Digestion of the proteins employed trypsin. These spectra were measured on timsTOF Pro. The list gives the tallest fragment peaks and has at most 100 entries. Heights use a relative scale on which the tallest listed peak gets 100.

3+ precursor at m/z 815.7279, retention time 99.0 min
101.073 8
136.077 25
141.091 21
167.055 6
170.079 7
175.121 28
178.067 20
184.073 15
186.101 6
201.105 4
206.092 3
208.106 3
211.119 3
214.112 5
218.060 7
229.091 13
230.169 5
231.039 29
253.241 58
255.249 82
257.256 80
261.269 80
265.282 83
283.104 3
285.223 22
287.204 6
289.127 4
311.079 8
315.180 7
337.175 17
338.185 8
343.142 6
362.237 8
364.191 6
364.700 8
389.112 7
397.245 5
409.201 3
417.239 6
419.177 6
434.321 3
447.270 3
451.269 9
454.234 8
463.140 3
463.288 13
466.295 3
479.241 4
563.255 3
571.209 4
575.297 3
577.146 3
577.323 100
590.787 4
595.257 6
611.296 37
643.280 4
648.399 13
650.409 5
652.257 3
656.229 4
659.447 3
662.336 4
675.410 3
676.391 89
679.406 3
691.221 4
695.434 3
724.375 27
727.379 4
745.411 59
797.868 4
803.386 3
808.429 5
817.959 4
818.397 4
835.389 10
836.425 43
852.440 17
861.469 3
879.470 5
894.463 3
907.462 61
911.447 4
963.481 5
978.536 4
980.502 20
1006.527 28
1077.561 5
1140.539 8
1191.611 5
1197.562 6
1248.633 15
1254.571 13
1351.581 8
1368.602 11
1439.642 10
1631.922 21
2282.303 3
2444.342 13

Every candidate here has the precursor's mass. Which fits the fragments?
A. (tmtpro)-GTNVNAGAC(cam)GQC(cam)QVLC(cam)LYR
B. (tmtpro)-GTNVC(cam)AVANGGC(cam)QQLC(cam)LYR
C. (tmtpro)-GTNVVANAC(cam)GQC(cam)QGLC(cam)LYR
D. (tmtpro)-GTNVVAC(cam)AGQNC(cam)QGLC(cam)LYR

The answer is B. Per candidate, the matched b and y ions number 10 for A, 22 for B, 13 for C and 13 for D.

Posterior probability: 0.99
Identified fragments: {"577.323": "b3", "676.391": "b4", "907.462": "b6", "836.425": "b5", "611.296": "y4", "1006.527": "b7", "175.121": "y1", "724.375": "y5", "136.077": "imm Y", "980.502": "y7", "852.440": "y6", "1248.633": "b10", "463.288": "b2", "1254.571": "y10", "229.091": "internal-NGG", "648.399": "a4", "1368.602": "y11", "1439.642": "y12", "451.269": "y3", "1140.539": "y8", "362.237": "b1", "338.185": "y2", "1351.581": "y11-NH3", "218.060": "internal-GC(cam)", "1197.562": "y9", "1077.561": "b8", "808.429": "a5", "879.470": "a6", "1191.611": "b9", "963.481": "y7-NH3", "978.536": "a7"}